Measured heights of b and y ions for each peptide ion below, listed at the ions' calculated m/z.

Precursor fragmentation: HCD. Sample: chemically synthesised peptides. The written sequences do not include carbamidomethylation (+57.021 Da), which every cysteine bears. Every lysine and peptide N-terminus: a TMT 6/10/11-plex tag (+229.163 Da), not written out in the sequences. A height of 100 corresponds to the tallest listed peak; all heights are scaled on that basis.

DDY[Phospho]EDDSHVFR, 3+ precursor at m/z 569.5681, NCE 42
175.119	50	y(1)
279.661	40	y(4)²⁺
322.187	57	y(2)
323.177	19	y(5)²⁺
345.197	19	b(1)
380.690	7	y(6)²⁺
421.256	89	y(3)
460.224	100	b(2)
558.315	26	y(4)
643.724	2	b(8)²⁺
645.347	20	y(5)
703.254	26	b(3)
760.374	11	y(6)
832.296	13	b(4)
875.401	9	y(7)
947.323	15	b(5)
1004.443	3	y(8)
1062.350	16	b(6)
1149.382	5	b(7)

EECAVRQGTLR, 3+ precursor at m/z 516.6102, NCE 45
175.119	100	y(1)
288.203	7	y(2)
359.213	26	b(1)
389.251	4	y(3)
415.254	4	y(7)²⁺
446.272	19	y(4)
450.772	2	y(8)²⁺
487.750	6	b(6)²⁺
488.255	42	b(2)
530.788	6	y(9)²⁺
551.779	2	b(7)²⁺
574.331	21	y(5)
580.290	7	b(8)²⁺
595.309	8	y(10)²⁺
630.814	4	b(9)²⁺
648.286	44	b(3)
687.356	4	b(10)²⁺
719.323	32	b(4)
818.392	10	b(5)

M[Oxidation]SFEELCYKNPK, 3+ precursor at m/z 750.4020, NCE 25
376.276	15	y(1)
377.206	34	b(1)
472.818	14	y(4)²⁺
473.328	99	y(2)
554.350	24	y(5)²⁺
587.371	35	y(3)
634.365	39	y(6)²⁺
690.907	71	y(7)²⁺
755.429	49	y(8)²⁺
819.950	19	y(9)²⁺
831.917	45	b(9)²⁺
869.391	34	b(5)
888.939	100	b(10)²⁺
893.484	41	y(10)²⁺
937.000	76	y(11)²⁺
982.475	18	b(6)

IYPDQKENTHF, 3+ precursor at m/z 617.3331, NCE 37
166.086	4	y(1)
303.145	39	y(2)
343.254	45	b(1)
404.193	6	y(3)
506.318	74	b(2)
518.236	4	y(4)
566.801	4	y(7)²⁺
602.361	41	b(6)²⁺
603.370	3	b(3)
647.278	3	y(5)
666.882	45	b(7)²⁺
672.841	9	y(9)²⁺
718.397	62	b(4)
723.903	100	b(8)²⁺
754.373	6	y(10)²⁺
774.427	47	b(9)²⁺
842.957	1	b(10)²⁺
846.456	8	b(5)
1004.536	3	y(6)
1247.622	2	y(8)
1344.675	4	y(9)

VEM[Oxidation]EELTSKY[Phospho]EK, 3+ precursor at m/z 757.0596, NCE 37
329.239	100	b(1)
376.276	72	y(1)
458.281	69	b(2)
505.318	23	y(2)
553.307	25	y(4)²⁺
596.823	46	y(5)²⁺
605.317	7	b(3)
647.346	32	y(6)²⁺
703.888	36	y(7)²⁺
734.359	10	b(4)
748.348	25	y(3)
761.415	4	b(9)²⁺
768.410	12	y(8)²⁺
832.931	10	y(9)²⁺
863.402	9	b(5)
906.449	4	y(10)²⁺
947.451	8	b(11)²⁺
970.970	2	y(11)²⁺
1077.534	3	b(7)
1105.606	3	y(4)
1192.638	7	y(5)
1293.686	4	y(6)
1893.896	2	b(11)

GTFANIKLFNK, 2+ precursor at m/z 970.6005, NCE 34
287.192	8	b(1)
376.276	100	y(1)
388.239	23	b(2)
490.319	29	y(2)
535.308	30	b(3)
554.368	13	y(5)²⁺
595.869	14	b(7)²⁺
606.345	19	b(4)
610.910	10	y(6)²⁺
637.387	40	y(3)
652.411	11	b(8)²⁺
720.388	44	b(5)
725.945	11	b(9)²⁺
750.471	35	y(4)
776.984	12	y(9)²⁺
782.966	22	b(10)²⁺
833.472	19	b(6)
1107.729	18	y(5)
1220.813	9	y(6)
1303.814	19	b(8)
1334.856	14	y(7)

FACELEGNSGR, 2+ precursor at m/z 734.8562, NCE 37
175.119	40	y(1)
232.140	10	y(2)
319.172	13	y(3)
377.239	64	b(1)
433.215	6	y(4)
448.276	39	b(2)
490.237	90	y(5)
608.306	33	b(3)
619.279	17	y(6)
732.363	46	y(7)
737.349	100	b(4)
850.433	49	b(5)
861.406	17	y(8)
979.476	44	b(6)
1021.437	31	y(9)
1036.497	21	b(7)
1092.474	64	y(10)
1150.540	13	b(8)
1237.572	5	b(9)

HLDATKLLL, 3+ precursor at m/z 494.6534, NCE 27
132.102	6	y(1)
245.186	16	y(2)
298.174	25	b(3)²⁺
333.692	16	b(4)²⁺
367.229	9	b(1)
384.216	9	b(5)²⁺
562.845	81	b(6)²⁺
595.340	6	b(3)
619.387	100	b(7)²⁺
666.377	6	b(4)
675.929	19	b(8)²⁺
715.528	6	y(4)

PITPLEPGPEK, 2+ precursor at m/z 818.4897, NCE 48
327.223	23	b(1)
376.276	81	y(1)
440.307	100	b(2)
541.355	45	b(3)
602.371	30	y(3)
638.407	2	b(4)
659.393	30	y(4)
751.492	5	b(5)
756.445	47	y(5)
880.534	3	b(6)
885.488	2	y(6)
1095.625	2	y(8)

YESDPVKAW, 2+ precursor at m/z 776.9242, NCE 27
393.234	6	b(1)
522.276	13	b(2)
609.308	4	b(3)
633.392	8	y(3)
639.361	32	b(7)²⁺
674.879	41	b(8)²⁺
724.335	95	b(4)
829.513	100	y(5)
920.456	6	b(6)
944.540	4	y(6)
1031.572	12	y(7)
1160.615	10	y(8)